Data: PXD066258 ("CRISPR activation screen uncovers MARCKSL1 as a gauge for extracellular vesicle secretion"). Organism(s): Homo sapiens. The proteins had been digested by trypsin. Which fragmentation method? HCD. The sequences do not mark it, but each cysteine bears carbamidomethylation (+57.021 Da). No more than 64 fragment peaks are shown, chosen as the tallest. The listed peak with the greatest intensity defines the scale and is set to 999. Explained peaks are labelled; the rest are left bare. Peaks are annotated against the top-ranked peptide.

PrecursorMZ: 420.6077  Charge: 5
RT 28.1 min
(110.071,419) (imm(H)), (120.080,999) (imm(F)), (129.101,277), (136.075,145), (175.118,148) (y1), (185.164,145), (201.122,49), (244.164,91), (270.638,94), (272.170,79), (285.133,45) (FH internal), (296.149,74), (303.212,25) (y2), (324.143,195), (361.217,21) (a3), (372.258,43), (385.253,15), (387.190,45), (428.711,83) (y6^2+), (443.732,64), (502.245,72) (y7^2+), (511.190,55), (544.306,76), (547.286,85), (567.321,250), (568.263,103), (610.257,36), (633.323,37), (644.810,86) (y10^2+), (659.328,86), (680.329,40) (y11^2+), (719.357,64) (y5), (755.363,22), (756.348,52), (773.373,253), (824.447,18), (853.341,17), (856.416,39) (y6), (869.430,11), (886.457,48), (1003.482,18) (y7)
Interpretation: LQFHDVAGDIFHQQCKR - 0.90
Calculated monoisotopic mass: 2098.0167 Da
Mass error: -6.9 ppm
Bond coverage: 7 of 16
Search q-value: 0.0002
Taxon: Homo sapiens
Precursor neutral mass: 2098.002 Da